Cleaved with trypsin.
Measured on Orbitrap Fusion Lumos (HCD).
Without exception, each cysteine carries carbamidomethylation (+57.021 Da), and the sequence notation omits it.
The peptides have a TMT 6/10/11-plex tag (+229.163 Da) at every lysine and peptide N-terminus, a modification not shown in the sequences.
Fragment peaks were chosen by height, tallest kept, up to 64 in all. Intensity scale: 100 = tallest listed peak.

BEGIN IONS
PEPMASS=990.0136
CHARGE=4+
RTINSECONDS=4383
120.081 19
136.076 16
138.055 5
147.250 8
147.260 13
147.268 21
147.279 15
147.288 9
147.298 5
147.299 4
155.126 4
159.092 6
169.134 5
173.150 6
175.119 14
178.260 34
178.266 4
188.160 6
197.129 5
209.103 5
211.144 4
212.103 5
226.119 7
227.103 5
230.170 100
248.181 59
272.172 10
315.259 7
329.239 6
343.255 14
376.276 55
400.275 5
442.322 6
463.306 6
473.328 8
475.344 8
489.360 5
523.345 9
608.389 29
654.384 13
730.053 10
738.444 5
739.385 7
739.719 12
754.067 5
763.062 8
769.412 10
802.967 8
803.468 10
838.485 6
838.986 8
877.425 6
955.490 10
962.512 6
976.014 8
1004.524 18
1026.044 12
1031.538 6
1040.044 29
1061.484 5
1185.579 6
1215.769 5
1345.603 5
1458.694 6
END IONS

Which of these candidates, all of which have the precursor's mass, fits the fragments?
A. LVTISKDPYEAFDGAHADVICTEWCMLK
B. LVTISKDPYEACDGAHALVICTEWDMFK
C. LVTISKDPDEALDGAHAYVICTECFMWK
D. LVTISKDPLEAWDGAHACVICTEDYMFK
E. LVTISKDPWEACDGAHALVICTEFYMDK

B fits best. Matches (b and y ions) = 9 for A, 20 for B, 5 for C, 7 for D and 5 for E.

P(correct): 99%
Fragment annotation:
F immonium: 120.081
Y immonium: 136.076
W immonium: 159.092
internal AH: 209.103
intact tag: 230.170
a1: 315.259
b1: 343.255
y1: 376.276
b2: 442.322
y2: 523.345
b7 2+: 608.389
y3: 654.384
b9 2+: 738.444
b16 3+: 739.385
b16 3+ 13C: 739.719
b17 3+: 763.062
y4: 769.412
b10 2+: 802.967
b10 2+ 13C: 803.468
b11 2+: 838.485
b11 2+ 13C: 838.986
y5: 955.490
b13 2+: 976.014
b14 2+: 1004.524
b15-NH3 2+: 1031.538
b15 2+: 1040.044
y7: 1185.579
b7: 1215.769
y8: 1345.603
y9: 1458.694